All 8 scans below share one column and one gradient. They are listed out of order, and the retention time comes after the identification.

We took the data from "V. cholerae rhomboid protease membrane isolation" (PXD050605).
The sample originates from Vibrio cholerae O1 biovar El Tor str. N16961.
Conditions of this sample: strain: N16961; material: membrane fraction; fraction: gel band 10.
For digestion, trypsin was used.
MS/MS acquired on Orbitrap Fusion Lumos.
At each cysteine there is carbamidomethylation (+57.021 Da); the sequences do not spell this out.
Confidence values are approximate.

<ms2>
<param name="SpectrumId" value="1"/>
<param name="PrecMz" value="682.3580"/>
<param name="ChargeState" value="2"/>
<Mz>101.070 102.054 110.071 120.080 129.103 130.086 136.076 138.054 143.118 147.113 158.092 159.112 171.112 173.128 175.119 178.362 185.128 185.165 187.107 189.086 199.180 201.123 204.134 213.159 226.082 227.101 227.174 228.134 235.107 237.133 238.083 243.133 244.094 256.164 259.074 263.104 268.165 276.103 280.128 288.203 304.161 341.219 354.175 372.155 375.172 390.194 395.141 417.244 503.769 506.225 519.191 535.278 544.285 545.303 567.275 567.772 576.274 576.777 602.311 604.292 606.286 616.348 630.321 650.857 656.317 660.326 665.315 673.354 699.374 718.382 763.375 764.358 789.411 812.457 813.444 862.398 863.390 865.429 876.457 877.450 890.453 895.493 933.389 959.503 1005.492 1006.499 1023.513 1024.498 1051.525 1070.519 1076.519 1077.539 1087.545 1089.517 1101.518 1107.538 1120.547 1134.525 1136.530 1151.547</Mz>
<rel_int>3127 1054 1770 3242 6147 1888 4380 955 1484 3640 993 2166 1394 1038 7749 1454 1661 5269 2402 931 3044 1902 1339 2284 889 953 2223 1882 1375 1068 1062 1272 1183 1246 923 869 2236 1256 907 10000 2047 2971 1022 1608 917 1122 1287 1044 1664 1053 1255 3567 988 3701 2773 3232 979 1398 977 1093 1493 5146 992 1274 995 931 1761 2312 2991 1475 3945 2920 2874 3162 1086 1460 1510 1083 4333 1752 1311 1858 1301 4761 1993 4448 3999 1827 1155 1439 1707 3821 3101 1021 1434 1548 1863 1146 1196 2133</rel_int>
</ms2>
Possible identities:
  IVQM[Oxidation]LM[Oxidation]AGAIER (99%)
Peak labels:
175.119,y1
185.165,a2
616.348,y6
876.457,y8
763.375,y7
545.303,y5
567.772,y10-17(2+)
812.457,y8-64
101.070,imm(Q)
699.374,y7-64
341.219,b3
567.275,y10-18(2+)
673.354,parent-18(2+)
213.159,b2
1151.547,y10
304.161,y2
1005.492,y9-18
576.777,y10(2+) M+1
276.103,int. M[Oxidation]AG
1134.525,y10-17
102.054,imm(E)
417.244,y3
158.092,y1-17
544.285,y10-64(2+)
576.274,y10(2+)
375.172,int. VQM[Oxidation]
RT (min): 17.1

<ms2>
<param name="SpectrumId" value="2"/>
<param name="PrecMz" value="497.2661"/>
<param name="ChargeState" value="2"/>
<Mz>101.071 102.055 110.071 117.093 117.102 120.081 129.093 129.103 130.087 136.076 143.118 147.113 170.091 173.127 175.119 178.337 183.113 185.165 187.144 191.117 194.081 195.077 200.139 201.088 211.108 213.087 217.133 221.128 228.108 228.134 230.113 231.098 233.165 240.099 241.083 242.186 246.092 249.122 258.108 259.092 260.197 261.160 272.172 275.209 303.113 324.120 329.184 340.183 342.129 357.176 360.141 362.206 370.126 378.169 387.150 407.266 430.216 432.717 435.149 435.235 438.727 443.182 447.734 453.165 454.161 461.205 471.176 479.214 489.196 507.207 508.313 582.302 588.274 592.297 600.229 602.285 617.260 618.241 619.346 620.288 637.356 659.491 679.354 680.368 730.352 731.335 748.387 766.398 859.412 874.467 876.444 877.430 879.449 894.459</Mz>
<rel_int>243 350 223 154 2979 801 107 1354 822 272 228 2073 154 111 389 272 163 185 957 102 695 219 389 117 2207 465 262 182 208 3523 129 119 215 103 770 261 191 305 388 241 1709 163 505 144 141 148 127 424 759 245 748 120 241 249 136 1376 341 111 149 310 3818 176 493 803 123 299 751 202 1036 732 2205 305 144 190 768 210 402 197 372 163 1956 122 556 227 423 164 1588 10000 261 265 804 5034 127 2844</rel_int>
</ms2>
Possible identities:
  VQEETFLK (99%)
Peak labels:
766.398,y6
877.430,y7-17
438.727,y7-18(2+)
228.134,b2
894.459,y7
211.108,b2-17
508.313,y4
147.113,y1
637.356,y5
260.197,y2
748.387,y6-18
407.266,y3
129.103,y1-18
130.087,y1-17
876.444,y7-18
120.081,imm(F)
241.083,int. EE-18
342.129,int. EET-18
360.141,int. EET
507.207,int. EETF
447.734,y7(2+)
213.087,int. ET-18
200.139,a2
258.108,int. QE
619.346,y5-18
102.055,imm(E)
249.122,int. TF
242.186,y2-18
378.169,int. ETF
357.176,b3
101.071,imm(Q)
259.092,int. EE
233.165,int. FL-28
221.128,int. TF-28
261.160,int. FL
387.150,int. QEE
230.113,int. QE-28
329.184,a3
362.206,int. TFL
231.098,int. ET
240.099,int. QE-18
RT (min): 16.9

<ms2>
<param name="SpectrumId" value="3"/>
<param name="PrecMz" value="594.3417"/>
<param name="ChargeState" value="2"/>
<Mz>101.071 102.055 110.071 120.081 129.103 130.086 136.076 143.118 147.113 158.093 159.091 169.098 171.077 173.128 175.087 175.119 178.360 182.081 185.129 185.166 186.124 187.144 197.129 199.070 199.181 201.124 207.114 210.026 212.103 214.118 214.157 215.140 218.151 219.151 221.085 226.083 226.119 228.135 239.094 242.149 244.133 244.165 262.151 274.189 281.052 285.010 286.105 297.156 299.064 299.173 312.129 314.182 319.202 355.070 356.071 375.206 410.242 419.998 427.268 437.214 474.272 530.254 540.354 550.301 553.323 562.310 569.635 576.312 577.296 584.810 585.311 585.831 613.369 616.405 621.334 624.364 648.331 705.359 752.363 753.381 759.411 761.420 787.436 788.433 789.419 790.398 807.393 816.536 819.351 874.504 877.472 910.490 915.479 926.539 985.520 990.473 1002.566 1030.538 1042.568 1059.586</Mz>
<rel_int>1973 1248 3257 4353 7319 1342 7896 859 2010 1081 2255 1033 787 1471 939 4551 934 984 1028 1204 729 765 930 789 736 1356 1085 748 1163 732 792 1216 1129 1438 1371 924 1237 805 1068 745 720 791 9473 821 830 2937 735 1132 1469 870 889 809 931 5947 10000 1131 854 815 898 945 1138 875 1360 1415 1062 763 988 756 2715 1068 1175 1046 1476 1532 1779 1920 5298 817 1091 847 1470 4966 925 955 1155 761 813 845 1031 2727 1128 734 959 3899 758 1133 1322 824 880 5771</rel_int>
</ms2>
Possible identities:
  KGQLLASLDSR (99%)
Peak labels:
262.151,y2
1059.586,y10
648.331,y6
761.420,y7
175.119,y1
926.539,b9
874.504,y8
577.296,y5
101.071,imm(Q)
540.354,b5
1002.566,y9
297.156,b3-17
158.093,y1-17
585.831,parent-17(2+)
169.098,b2-17
427.268,b4
1042.568,y10-17
299.173,int. GQL
410.242,b4-17
314.182,b3
985.520,y9-17
186.124,b2
RT (min): 18.1

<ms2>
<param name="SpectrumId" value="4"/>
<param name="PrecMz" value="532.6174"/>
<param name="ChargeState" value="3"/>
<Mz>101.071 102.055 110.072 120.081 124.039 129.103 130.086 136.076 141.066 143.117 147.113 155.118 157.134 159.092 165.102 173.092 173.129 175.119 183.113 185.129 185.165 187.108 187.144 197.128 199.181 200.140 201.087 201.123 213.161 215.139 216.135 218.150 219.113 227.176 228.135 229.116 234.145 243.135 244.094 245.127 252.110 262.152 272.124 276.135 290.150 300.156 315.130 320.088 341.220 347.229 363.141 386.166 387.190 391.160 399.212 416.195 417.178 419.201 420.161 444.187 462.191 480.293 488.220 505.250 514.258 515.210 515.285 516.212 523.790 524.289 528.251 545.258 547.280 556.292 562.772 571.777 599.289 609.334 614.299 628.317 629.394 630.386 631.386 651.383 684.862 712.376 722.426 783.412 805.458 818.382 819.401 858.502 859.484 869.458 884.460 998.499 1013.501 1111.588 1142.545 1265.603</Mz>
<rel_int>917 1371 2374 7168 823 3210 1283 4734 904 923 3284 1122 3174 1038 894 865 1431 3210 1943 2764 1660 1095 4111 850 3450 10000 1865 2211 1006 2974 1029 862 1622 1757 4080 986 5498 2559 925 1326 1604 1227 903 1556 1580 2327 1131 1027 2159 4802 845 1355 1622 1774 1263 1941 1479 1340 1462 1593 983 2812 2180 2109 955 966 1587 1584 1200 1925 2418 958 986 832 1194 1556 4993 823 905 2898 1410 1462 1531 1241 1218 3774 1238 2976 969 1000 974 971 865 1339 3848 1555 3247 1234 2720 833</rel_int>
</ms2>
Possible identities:
  NLILEETALAEHSR (99%)
Peak labels:
200.140,a2
599.289,y5
228.135,b2
1013.501,y9
175.119,y1
783.412,y7
628.317,y11(2+)
1142.545,y10
528.251,y4
110.072,imm(H)
341.220,b3
571.777,y10(2+)
102.055,imm(E)
245.127,y2-17
399.212,y3
262.152,y2
684.862,y12(2+)
562.772,y10-18(2+)
RT (min): 21.5

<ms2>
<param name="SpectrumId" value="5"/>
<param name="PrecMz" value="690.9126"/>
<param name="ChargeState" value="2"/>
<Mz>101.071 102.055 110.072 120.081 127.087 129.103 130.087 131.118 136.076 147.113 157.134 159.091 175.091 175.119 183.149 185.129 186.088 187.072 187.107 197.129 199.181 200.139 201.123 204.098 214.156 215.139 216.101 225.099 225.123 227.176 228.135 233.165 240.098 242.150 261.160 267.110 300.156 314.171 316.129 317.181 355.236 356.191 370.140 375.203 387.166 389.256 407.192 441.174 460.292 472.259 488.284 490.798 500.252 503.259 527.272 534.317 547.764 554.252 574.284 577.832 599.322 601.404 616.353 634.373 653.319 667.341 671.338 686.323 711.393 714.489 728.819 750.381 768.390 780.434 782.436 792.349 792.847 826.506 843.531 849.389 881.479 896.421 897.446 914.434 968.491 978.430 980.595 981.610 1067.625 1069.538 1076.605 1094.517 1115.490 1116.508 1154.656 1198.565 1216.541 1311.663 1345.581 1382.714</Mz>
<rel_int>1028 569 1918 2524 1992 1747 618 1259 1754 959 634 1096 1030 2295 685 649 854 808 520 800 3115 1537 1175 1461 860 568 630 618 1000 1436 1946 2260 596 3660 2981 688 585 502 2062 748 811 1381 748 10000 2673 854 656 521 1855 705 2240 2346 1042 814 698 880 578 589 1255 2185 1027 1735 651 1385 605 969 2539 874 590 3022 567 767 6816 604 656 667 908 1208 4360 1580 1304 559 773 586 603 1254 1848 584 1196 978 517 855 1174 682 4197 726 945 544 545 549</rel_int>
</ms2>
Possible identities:
  LLSSHELLVLTR (99%)
Peak labels:
843.531,y7
1154.656,y10
199.181,a2
714.489,y6
490.798,y8(2+)
175.119,y1
577.832,y10(2+)
110.072,imm(H)
980.595,y8
601.404,y5
227.176,b2
634.373,y11(2+)
826.506,y7-17
1067.625,y9
667.341,b6
534.317,y9(2+)
389.256,y3
780.434,b7
102.055,imm(E)
441.174,int. SSHE
Another precursor seems to contribute: IQLLQQETHEYYSNFR, charge 3, m/z 690.34; its peaks: b2 242.150, b3 355.236, y5 686.323, y6 849.389, y7 978.430, y8 1115.490, y9 1216.541, y10 1345.581
RT (min): 21.4

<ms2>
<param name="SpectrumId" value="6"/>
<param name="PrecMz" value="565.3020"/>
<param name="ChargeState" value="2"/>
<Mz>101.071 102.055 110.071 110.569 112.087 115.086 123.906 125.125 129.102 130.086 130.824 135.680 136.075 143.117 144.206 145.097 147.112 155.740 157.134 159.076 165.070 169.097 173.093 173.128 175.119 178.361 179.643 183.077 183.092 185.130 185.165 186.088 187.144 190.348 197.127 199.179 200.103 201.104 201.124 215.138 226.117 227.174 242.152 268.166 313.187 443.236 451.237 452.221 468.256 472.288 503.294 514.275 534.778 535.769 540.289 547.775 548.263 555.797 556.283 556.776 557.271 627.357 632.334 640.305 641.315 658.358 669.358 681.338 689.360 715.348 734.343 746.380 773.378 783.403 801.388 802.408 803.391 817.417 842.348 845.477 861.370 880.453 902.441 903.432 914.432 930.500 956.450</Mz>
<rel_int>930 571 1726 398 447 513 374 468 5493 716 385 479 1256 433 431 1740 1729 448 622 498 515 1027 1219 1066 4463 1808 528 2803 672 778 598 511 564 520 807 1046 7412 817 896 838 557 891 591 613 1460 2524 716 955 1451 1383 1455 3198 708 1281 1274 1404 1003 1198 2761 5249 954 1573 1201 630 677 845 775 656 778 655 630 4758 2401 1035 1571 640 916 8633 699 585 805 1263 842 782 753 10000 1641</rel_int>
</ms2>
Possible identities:
  AQLANESLQR (99%)
Peak labels:
930.500,y8
817.417,y7
200.103,b2
746.380,y6
175.119,y1
183.077,b2-17
313.187,b3
503.294,y4
632.334,y5
101.071,imm(Q)
102.055,imm(E)
112.087,imm(R-17)
RT (min): 14.0

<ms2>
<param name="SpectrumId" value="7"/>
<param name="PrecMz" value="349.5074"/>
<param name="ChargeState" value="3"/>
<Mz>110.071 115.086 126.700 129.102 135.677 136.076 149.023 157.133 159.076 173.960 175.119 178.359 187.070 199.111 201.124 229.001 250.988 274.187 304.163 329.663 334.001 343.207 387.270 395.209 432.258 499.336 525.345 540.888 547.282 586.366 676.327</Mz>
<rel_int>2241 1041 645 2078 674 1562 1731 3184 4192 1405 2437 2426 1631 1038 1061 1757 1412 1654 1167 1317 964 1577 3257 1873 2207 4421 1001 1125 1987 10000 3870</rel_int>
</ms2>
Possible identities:
  DAALEDKER (99%)
Peak labels:
159.076,a2
676.327,y5
175.119,y1
432.258,y3
547.282,y4
395.209,y6(2+)
187.070,b2
329.663,y5-18(2+)
304.163,y2
RT (min): 11.4

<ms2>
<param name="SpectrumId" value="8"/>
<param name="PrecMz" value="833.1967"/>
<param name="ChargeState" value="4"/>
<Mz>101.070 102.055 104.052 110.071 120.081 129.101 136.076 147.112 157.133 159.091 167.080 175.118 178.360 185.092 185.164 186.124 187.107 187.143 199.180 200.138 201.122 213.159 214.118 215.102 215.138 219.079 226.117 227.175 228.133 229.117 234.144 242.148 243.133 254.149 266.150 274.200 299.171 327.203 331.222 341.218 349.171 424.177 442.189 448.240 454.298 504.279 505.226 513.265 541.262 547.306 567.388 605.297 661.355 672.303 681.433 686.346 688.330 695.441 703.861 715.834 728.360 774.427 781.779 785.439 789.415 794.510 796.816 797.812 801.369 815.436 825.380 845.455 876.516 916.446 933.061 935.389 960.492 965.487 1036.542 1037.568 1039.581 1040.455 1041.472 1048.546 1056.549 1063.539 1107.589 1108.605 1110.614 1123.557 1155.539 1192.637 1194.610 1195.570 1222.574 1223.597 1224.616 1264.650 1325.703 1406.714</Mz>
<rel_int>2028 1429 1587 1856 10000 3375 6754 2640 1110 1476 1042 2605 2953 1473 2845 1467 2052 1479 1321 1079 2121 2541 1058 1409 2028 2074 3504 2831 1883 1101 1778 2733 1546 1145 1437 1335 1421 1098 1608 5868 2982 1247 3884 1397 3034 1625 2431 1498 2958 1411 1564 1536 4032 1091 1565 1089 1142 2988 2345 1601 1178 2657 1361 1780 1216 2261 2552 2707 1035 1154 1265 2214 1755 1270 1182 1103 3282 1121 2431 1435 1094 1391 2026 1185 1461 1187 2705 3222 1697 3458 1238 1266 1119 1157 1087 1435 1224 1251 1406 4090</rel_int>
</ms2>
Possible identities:
  IVQIIGAVVDVEFPQSEVPSVYDALNVVDSK (99%)
Peak labels:
120.081,imm(F)
136.076,imm(Y)
341.218,b3
1406.714,y13
661.355,y6
442.189,int. PQSE
1123.557,y10
129.101,y1-18
960.492,y9
454.298,b4
695.441,b7
349.171,y3
541.262,int. PQSEV
185.164,a2
242.148,int. IGA
774.427,y7
147.112,y1
213.159,b2
703.861,y13(2+)
794.510,b8
101.070,imm(Q)
228.133,int. GAV
234.144,y2
567.388,b5
102.055,imm(E)
299.171,int. ALN
547.306,y5
448.240,y4
916.446,y17-18(2+)
965.487,y18-17(2+)
327.203,int. LNV
RT (min): 25.5